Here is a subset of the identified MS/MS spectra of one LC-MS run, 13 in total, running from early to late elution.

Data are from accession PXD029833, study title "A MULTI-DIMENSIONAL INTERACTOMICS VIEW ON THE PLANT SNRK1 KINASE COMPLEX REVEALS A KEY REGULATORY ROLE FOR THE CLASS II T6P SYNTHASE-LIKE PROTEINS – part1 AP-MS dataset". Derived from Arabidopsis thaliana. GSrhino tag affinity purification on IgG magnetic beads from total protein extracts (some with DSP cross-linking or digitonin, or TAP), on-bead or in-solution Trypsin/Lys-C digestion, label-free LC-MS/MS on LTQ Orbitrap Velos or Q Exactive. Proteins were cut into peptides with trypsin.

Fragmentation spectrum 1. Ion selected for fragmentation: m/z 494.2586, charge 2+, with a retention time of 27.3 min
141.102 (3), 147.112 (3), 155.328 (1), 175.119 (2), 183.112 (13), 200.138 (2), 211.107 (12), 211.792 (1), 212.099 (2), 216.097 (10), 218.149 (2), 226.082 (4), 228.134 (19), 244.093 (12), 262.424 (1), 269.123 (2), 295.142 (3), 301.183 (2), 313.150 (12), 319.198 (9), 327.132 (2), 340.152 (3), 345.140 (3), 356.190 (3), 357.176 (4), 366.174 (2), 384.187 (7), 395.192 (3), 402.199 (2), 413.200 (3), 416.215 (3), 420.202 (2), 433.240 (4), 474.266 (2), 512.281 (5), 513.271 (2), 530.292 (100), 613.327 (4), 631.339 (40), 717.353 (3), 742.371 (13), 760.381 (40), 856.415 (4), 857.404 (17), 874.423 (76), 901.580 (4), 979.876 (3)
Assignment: INETPNTAK - very strong
Cleavages seen: 8 of 8
Fragment matches: y1 147.112; a2 200.138; b2-NH3 211.107; internal NT 216.097; y2 218.149; internal NE-H2O 226.082; b2 228.134; internal NE 244.093; y3-H2O 301.183; internal TPN 313.150; y3 319.198; b3-NH3 340.152; internal NET 345.140; b3 357.176; internal PNTA 384.187; y4-NH3 416.215; y4 433.240; y5-H2O 512.281; y5 530.292; y6-H2O 613.327; y6 631.339; y7-H2O 742.371; y7 760.381; y8-H2O 856.415; y8-NH3 857.404; y8 874.423

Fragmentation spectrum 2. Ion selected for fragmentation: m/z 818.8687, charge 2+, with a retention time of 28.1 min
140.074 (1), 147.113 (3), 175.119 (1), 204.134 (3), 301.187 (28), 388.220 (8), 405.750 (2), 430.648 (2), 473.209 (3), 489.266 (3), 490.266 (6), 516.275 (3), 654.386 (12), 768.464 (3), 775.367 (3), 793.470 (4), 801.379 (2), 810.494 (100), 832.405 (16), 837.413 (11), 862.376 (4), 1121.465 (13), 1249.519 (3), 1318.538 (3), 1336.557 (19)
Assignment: SRNDNFQSGDGASPGK - strong
Cleavages seen: 7 of 15
Fragment matches: y1 147.113; y2 204.134; y3 301.187; y4 388.220; b4 473.209; y6 516.275; y9 775.367; b7 862.376; b10 1121.465; b12 1249.519; b13-H2O 1318.538; b13 1336.557

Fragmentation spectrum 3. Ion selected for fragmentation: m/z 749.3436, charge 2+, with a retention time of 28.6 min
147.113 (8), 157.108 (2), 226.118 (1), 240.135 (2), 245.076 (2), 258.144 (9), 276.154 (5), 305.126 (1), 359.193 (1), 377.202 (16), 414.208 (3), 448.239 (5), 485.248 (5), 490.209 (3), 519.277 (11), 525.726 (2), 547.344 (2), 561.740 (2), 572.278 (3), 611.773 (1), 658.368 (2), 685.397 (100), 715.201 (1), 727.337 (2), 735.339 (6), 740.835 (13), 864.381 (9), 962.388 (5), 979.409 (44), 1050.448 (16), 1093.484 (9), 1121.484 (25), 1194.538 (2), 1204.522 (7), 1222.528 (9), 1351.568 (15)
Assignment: RQEASYEDAATEK - very strong
Cleavages seen: 10 of 12
Protein match: Transcription initiation factor TFIID subunit 15b (TAF15B, Q94KD0)
Protein's organism: Arabidopsis thaliana
Fragment matches: y1 147.113; internal ED 245.076; y2-H2O 258.144; y2 276.154; y3-H2O 359.193; y3 377.202; b3 414.208; y4 448.239; b4 485.248; b8++ 490.209; y5 519.277; b9++ 525.726; b5 572.278; b11++ 611.773; b6 735.339; prec-NH3++ 740.835; b7 864.381; b8-NH3 962.388; b8 979.409; b9 1050.448; a10 1093.484; b10 1121.484; a11 1194.538; b11-H2O 1204.522; b11 1222.528; b12 1351.568

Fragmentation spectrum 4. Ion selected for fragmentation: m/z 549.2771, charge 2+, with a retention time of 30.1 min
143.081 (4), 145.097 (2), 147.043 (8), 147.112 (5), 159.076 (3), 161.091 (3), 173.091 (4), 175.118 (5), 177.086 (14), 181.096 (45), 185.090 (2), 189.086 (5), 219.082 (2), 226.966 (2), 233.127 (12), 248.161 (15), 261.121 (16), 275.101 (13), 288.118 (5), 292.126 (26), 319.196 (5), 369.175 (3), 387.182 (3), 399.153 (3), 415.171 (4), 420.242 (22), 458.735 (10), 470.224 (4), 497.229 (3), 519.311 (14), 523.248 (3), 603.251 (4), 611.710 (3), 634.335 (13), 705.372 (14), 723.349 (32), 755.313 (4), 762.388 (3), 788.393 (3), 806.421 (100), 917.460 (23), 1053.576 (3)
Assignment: YQTADVTATK - very strong
Cleavages seen: 8 of 9
Protein match: DEAD-box ATP-dependent RNA helicase 12 (RH12, Q9M2E0)
Protein's organism: Arabidopsis thaliana
Fragment matches: internal TA-CO 145.097; y1 147.112; internal TA 173.091; y2 248.161; b2-NH3 275.101; internal TAD 288.118; b2 292.126; y3 319.196; y4 420.242; y9-H2O++ 458.735; y5 519.311; y6 634.335; y7 705.372; y8 806.421; y9-NH3 917.460

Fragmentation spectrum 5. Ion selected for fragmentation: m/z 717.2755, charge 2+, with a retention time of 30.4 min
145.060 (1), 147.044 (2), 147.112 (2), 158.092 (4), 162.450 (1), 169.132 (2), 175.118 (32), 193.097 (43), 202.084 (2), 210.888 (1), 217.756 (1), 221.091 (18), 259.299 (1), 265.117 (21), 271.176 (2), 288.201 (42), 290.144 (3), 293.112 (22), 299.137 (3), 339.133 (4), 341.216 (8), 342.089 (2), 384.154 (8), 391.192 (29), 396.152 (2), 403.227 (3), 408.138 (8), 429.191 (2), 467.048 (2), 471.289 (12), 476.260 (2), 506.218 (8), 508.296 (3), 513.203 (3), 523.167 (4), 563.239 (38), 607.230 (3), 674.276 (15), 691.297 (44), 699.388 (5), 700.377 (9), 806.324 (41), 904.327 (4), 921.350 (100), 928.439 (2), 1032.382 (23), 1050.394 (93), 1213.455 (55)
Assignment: GYYEDDQGDTDR - very strong
Cleavages seen: 10 of 11
Fragment matches: y1-NH3 158.092; y1 175.118; a2 193.097; b2 221.091; internal YE-CO 265.117; y2 290.144; internal YE 293.112; b3 384.154; y3 391.192; internal YED 408.138; y4 506.218; internal YEDD 523.167; y5 563.239; y10++ 607.230; y6-NH3 674.276; y6 691.297; y7 806.324; y8-NH3 904.327; y8 921.350; y9-H2O 1032.382; y9 1050.394; y10 1213.455

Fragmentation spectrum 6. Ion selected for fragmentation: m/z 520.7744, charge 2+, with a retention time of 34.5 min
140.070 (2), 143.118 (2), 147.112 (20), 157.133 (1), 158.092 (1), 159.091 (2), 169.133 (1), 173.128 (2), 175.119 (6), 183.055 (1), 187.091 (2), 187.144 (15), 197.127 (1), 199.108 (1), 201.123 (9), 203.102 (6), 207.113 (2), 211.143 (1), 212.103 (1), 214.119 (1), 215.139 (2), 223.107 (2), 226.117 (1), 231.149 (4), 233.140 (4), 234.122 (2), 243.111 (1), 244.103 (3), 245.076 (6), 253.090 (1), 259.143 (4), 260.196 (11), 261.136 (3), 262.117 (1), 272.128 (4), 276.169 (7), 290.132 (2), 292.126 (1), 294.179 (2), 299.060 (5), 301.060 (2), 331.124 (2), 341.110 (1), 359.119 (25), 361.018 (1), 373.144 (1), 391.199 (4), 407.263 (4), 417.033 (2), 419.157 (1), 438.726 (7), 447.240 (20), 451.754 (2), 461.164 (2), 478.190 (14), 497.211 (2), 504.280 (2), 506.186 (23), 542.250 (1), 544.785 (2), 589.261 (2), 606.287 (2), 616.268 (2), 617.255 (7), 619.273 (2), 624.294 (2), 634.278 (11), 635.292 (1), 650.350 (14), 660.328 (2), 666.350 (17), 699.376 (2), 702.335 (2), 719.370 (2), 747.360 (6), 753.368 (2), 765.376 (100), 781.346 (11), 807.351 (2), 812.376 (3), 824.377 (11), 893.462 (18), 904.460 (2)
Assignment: FKDENFIK - very strong
Cleavages seen: 6 of 7
Fragment matches: y1 147.112; internal NF-CO 234.122; internal DE 245.076; b2-NH3 259.143; y2 260.196; internal NF 262.117; b2 276.169; internal DEN-H2O 341.110; internal DEN 359.119; b3 391.199; y3 407.263; y7-NH3++ 438.726; y7++ 447.240; y4-NH3 504.280; internal DENF 506.186; a5 606.287; b5-H2O 616.268; b5-NH3 617.255; b5 634.278; y5 650.350; y6-H2O 747.360; y6 765.376; b6 781.346; y7 893.462

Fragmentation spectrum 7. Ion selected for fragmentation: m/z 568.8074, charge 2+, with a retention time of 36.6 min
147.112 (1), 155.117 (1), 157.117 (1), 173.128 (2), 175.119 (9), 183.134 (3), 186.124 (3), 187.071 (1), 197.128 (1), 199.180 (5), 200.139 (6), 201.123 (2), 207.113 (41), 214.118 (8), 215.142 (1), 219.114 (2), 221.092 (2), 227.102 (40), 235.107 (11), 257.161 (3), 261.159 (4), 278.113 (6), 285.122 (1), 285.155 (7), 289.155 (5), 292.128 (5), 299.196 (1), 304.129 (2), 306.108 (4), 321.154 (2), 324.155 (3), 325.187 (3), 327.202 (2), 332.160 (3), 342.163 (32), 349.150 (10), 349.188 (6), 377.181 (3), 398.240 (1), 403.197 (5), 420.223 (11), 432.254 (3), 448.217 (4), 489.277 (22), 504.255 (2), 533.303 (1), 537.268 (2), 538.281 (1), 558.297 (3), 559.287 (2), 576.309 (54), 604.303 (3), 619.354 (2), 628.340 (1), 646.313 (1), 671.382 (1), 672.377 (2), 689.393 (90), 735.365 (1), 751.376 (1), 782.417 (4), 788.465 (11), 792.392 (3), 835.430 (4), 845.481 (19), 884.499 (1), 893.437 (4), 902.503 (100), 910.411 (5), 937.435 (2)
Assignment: AYGGVLSGSAVR - very strong
Cleavages seen: 9 of 11
Fragment matches: internal LS-CO 173.128; y1 175.119; internal LS 201.123; a2 207.113; internal GGV 214.118; internal YG 221.092; b2 235.107; y2-NH3 257.161; internal YGG 278.113; b3 292.128; a4 321.154; internal GGVL 327.202; b4 349.150; internal YGGV 377.181; a5 420.223; y4 432.254; b5 448.217; y5 489.277; y6-H2O 558.297; y6-NH3 559.287; y6 576.309; y7-H2O 671.382; y7 689.393; y8 788.465; b9 792.392; y9 845.481; y10-H2O 884.499; y10 902.503

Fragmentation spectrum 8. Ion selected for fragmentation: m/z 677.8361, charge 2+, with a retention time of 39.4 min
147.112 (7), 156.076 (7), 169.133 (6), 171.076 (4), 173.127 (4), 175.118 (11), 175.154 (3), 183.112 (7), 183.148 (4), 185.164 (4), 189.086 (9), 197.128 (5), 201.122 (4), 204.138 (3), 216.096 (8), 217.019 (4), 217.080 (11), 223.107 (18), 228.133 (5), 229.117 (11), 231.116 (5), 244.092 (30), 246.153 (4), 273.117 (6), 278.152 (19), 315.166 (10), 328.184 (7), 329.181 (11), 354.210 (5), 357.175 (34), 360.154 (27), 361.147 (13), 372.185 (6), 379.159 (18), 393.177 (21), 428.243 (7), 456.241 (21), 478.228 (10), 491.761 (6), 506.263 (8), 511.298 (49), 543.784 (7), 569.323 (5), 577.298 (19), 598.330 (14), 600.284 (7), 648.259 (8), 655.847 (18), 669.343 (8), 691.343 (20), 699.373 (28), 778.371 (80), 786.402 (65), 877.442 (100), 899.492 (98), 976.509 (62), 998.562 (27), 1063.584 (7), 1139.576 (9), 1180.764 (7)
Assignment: YSQVVSNALDMK - very strong
Cleavages seen: 9 of 11
Fragment matches: y1 147.112; a2 223.107; internal SNA 273.117; y2 278.152; internal SQV 315.166; b3-H2O 361.147; internal VSNA 372.185; b3 379.159; y3 393.177; b4 478.228; y4 506.263; y10-H2O++ 543.784; b5 577.298; y6 691.343; b7 778.371; y8 877.442; y9 976.509

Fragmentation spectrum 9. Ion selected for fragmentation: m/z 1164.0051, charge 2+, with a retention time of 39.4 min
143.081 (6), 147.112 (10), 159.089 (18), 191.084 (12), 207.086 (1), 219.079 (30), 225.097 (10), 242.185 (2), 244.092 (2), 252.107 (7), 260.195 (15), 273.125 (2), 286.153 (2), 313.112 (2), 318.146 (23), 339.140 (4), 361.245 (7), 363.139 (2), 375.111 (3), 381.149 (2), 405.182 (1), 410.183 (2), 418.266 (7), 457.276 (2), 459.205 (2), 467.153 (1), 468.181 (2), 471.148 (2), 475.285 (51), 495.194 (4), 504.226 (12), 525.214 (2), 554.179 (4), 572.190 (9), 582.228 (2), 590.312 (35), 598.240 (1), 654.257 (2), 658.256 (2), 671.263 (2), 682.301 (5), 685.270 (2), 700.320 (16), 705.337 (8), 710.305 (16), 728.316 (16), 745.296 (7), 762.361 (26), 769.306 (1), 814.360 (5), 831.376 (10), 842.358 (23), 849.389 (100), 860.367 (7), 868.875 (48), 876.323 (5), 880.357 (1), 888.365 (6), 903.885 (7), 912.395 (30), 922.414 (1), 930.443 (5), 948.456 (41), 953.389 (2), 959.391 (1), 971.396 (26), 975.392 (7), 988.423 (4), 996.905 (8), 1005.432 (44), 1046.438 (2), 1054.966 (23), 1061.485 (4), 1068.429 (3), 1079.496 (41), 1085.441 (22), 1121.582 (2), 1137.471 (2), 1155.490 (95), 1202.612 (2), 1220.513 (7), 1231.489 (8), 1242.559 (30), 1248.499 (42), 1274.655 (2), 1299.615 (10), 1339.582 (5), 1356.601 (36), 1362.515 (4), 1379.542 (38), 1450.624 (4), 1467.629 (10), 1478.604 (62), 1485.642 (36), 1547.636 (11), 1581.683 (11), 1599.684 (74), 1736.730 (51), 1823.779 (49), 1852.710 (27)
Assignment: SMVWSHNENYMVSGDDGGTLK - very strong
Cleavages seen: 19 of 20
Fragment matches: y1 147.112; imm(W) 159.089; a2 191.084; internal SH-H2O 207.086; b2 219.079; internal SH 225.097; y2-H2O 242.185; internal NE 244.092; internal HN 252.107; y2 260.195; internal VW 286.153; b3 318.146; internal SHN 339.140; y3 361.245; internal HNE-H2O 363.139; internal SGDD 375.111; internal HNE 381.149; y4 418.266; y5-H2O 457.276; internal SHNE 468.181; y5 475.285; internal HNEN 495.194; b4 504.226; internal WSHN 525.214; y6 590.312; a6 700.320; y7 705.337; b6-H2O 710.305; b6 728.316; y8 762.361; a7 814.360; y9-H2O 831.376; b7 842.358; y9 849.389; y16-NH3++ 860.367; y16++ 868.875; y17-NH3++ 903.885; y17++ 912.395; y10-H2O 930.443; y10 948.456; b8-H2O 953.389; b8 971.396; y18++ 1005.432; y19++ 1054.966; y11-H2O 1061.485; y11 1079.496; b9 1085.441; prec-NH3++ 1155.490; a10 1220.513; y12 1242.559; b10 1248.499; y13-NH3 1339.582; y13 1356.601; b11-NH3 1362.515; b11 1379.542; a12 1450.624; y14-H2O 1467.629; b12 1478.604; y14 1485.642; b13-H2O 1547.636; y15-H2O 1581.683; y15 1599.684; y16 1736.730; y17 1823.779; b16 1852.710

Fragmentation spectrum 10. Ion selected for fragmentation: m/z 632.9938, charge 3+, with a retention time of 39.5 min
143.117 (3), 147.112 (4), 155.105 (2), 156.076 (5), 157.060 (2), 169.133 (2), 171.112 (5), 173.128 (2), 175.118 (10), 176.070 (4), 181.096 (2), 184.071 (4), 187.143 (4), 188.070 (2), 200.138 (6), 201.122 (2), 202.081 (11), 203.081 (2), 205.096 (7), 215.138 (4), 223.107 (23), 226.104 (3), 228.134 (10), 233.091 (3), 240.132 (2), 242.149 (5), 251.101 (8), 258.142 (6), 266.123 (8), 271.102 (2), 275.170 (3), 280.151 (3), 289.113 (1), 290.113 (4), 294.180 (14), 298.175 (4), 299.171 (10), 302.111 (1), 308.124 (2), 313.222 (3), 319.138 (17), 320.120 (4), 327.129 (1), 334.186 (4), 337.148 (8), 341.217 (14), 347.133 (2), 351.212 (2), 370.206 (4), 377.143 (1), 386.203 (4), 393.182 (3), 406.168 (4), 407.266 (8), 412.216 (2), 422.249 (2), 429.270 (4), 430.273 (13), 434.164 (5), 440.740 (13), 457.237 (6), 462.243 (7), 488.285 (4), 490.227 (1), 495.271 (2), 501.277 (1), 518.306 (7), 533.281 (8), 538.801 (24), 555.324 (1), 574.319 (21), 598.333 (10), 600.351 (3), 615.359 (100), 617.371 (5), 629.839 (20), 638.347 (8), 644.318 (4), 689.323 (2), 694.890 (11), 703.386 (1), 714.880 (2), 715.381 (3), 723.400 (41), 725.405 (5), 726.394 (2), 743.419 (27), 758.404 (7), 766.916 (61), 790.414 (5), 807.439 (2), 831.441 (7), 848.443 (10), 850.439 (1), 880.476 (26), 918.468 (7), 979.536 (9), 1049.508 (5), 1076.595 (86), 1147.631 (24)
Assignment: GGSYSGLQAPVHQPPFVR - very strong
Cleavages seen: 13 of 17
Fragment matches: internal GL-CO 143.117; internal GL 171.112; y1 175.118; b3-H2O 184.071; b3 202.081; internal SY-CO 223.107; internal SY-H2O 233.091; internal SGL-H2O 240.132; internal LQ 242.149; internal SY 251.101; internal SGL 258.142; internal HQ 266.123; internal GSY-H2O 290.113; internal GLQ 299.171; internal GSY 308.124; internal PVH 334.186; b4-H2O 347.133; internal GLQA 370.206; internal SGLQ 386.203; b5-H2O 434.164; y7++ 440.740; internal PVHQ 462.243; y4-NH3 501.277; y4 518.306; y9++ 538.801; y10++ 574.319; y5-NH3 598.333; y5 615.359; y11-NH3++ 629.839; y11++ 638.347; y12++ 694.890; y13-NH3++ 714.880; y13-NH3++ 13C 715.381; y13++ 723.400; y6-NH3 726.394; y6 743.419; y14-NH3++ 758.404; y14++ 766.916; y15++ 848.443; y7 880.476; y8 979.536; y9 1076.595; y10 1147.631

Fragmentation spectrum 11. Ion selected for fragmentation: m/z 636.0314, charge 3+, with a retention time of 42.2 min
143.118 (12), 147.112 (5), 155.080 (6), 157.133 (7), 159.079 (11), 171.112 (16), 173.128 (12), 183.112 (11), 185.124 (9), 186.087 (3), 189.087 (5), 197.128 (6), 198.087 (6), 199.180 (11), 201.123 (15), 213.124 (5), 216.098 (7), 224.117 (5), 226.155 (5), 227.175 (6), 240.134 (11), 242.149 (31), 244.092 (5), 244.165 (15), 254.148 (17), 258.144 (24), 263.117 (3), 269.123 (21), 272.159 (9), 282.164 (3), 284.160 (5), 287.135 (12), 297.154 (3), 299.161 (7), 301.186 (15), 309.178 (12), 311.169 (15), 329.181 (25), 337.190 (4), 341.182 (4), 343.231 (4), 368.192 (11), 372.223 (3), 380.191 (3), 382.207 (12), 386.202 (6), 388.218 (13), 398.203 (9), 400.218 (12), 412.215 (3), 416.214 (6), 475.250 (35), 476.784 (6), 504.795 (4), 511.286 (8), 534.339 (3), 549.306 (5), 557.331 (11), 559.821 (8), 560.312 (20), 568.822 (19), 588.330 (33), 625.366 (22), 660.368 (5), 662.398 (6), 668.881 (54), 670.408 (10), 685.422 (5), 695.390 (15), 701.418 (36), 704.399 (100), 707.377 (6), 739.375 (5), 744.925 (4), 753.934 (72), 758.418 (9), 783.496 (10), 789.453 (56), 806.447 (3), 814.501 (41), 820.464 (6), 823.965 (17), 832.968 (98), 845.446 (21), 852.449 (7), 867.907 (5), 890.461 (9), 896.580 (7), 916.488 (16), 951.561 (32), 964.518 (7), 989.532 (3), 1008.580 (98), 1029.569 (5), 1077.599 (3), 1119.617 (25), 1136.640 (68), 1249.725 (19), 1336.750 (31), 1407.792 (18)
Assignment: GAISAVASIQGHLLISSGPK - very strong
Cleavages seen: 17 of 19
Fragment matches: internal AV-CO 143.118; y1 147.112; internal GP 155.080; internal AV 171.112; internal IS-CO 173.128; internal IS-H2O 183.112; internal QG 186.087; internal LL-CO 199.180; internal IS 201.123; y2-H2O 226.155; internal LL 227.175; internal SAV-H2O 240.134; b3 242.149; y2 244.165; internal AIS-H2O 254.148; internal SAV 258.144; internal AIS 272.159; y3-NH3 284.160; y3 301.186; b4-H2O 311.169; b4 329.181; a5 372.223; b5-H2O 382.207; internal SIQG 386.202; y4 388.218; b5 400.218; y5 475.250; y10++ 504.795; y11-H2O++ 559.821; y11-NH3++ 560.312; y11++ 568.822; y6 588.330; y12++ 625.366; y13-NH3++ 660.368; y13++ 668.881; y14-H2O++ 695.390; y7 701.418; y14++ 704.399; y15-H2O++ 744.925; y15++ 753.934; y16++ 789.453; y8 814.501; y17-H2O++ 823.965; y17++ 832.968; y9 951.561; y10 1008.580; y11-NH3 1119.617; y11 1136.640; y12 1249.725; y13 1336.750; y14 1407.792

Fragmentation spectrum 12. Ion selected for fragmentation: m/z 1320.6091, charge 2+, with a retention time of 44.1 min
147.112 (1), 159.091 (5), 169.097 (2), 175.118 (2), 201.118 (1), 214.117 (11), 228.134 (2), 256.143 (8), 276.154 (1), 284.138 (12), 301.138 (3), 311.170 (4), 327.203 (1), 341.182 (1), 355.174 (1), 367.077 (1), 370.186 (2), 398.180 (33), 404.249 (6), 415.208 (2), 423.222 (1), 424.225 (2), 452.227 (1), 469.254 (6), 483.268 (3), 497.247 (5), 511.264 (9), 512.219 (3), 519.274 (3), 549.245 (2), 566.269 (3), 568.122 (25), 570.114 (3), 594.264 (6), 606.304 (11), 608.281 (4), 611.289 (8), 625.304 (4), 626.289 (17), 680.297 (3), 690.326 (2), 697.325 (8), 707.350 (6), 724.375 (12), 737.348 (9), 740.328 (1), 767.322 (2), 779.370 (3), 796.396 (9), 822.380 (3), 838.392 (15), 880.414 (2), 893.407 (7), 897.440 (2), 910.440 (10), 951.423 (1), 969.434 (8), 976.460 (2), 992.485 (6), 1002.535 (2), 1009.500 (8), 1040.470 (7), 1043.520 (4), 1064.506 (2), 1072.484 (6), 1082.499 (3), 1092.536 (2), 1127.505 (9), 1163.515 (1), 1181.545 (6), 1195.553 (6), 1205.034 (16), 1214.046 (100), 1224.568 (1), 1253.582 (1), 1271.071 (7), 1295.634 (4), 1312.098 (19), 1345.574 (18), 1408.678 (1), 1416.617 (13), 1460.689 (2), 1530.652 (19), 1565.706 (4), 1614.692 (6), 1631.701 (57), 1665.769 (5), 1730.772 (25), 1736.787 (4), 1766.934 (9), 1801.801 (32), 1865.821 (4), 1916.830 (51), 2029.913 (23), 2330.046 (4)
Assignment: VNPWNIDAVTNAMSSAMTMSDKEK - very strong
Cleavages seen: 22 of 23
Fragment matches: y1 147.112; imm(W) 159.091; b2 214.117; internal NI 228.134; internal PW-CO 256.143; y2 276.154; internal PW 284.138; b3 311.170; internal NPW 398.180; y3 404.249; a4 469.254; b4 497.247; internal PWNI 511.264; y4 519.274; b5-NH3 594.264; y5 606.304; b5 611.289; internal PWNID 626.289; internal PWNIDA 697.325; b6-NH3 707.350; b6 724.375; y6 737.348; b7-NH3 822.380; y7 838.392; b8-NH3 893.407; b8 910.440; y8-H2O 951.423; y8 969.434; b9-NH3 992.485; b9 1009.500; y9 1040.470; y20++ 1072.484; b10-H2O 1092.536; y10 1127.505; y22-H2O++ 1205.034; y22++ 1214.046; y23++ 1271.071; b12 1295.634; prec-NH3++ 1312.098; y12 1345.574; y13 1416.617; y14 1530.652; y15 1631.701; y16 1730.772; y17 1801.801; y18 1916.830; y19 2029.913; y21 2330.046

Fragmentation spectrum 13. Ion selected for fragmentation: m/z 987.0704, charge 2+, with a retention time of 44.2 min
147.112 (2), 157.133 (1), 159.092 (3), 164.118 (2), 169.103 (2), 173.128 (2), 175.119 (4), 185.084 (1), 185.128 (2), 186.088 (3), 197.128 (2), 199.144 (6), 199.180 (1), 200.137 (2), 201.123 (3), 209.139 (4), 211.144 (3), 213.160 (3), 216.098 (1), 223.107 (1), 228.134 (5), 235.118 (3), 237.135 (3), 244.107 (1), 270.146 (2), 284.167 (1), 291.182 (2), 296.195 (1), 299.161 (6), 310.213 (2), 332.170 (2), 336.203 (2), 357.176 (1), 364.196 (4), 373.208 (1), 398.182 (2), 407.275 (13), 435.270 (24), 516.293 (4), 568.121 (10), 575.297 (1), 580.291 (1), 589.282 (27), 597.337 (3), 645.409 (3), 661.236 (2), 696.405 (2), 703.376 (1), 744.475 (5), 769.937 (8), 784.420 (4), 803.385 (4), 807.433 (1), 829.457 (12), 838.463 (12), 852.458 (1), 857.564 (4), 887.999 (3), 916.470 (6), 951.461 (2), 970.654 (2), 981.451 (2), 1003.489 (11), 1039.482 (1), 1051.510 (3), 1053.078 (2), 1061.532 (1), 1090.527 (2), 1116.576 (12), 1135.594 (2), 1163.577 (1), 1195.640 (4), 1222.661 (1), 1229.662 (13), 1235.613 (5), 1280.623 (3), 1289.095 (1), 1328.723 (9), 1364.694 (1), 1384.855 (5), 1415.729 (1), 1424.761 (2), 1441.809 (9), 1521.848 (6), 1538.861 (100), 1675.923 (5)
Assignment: VVVHPLVLLSIVDHYNR - very strong
Cleavages seen: 12 of 16
Fragment matches: internal LS-CO 173.128; y1 175.119; b2 199.144; internal LS 201.123; internal VH-CO 209.139; internal PL 211.144; internal LV 213.160; internal HP 235.118; internal VH 237.135; internal PLV 310.213; internal VVH 336.203; a4 407.275; b4 435.270; y4 589.282; b6 645.409; b7 744.475; y13++ 769.937; y6 803.385; y14-H2O++ 829.457; y14++ 838.463; b8 857.564; y15++ 887.999; y7 916.470; y8 1003.489; y9 1116.576; y10 1229.662; y11 1328.723; b13 1384.855; y12 1441.809; y13-NH3 1521.848; y13 1538.861; y14 1675.923